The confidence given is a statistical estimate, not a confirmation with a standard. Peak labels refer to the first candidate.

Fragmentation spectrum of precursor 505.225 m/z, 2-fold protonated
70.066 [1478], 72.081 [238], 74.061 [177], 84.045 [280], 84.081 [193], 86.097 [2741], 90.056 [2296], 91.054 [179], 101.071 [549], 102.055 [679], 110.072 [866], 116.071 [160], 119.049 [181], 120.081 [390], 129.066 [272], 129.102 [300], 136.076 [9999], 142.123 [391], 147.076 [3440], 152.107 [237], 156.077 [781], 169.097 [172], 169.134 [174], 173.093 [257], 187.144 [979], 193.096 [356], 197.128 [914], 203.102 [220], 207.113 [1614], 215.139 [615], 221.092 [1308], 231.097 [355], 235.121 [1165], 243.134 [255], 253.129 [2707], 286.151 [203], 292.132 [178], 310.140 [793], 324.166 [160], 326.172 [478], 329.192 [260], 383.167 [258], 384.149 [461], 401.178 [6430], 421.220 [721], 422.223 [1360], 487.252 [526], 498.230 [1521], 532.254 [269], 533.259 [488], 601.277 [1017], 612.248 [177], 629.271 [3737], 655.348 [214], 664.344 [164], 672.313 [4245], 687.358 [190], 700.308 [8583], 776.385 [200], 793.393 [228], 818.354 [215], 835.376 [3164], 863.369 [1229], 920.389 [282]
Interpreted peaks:
imm Y 136.076
b6 700.308
b3 401.178
a6 672.313
b5 629.271
y2 147.076
a7 835.376
y1 90.056
b4 498.230
imm P 70.066
internal-YG 221.092
b7 863.369
a5 601.277
y3 310.140
imm E 102.055
b3-NH3 384.149
internal-YG-CO 193.096
b8 920.389
imm E-H2O 84.045
y2-H2O 129.066
b3-H2O 383.167
b2 286.151
y3-H2O 292.132
b5-NH3 612.248
Assignment: REDPMAYGA
Assignment confidence: very strong, 99%
Bonds covered: 7 of 8
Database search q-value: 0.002
Source protein: Ameloblastin (AMBN, Q9NP70)
Position in protein: 269-277
Species: Homo sapiens
Residues the ladder does not order: R1-E2

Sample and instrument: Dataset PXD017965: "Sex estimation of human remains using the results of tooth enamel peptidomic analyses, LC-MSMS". The sample was sourced from Homo sapiens. Sample details: material: tooth enamel (archaeological remains). The spectra come from peptides that were not subjected to protease digestion. Spectra were acquired on Q Exactive.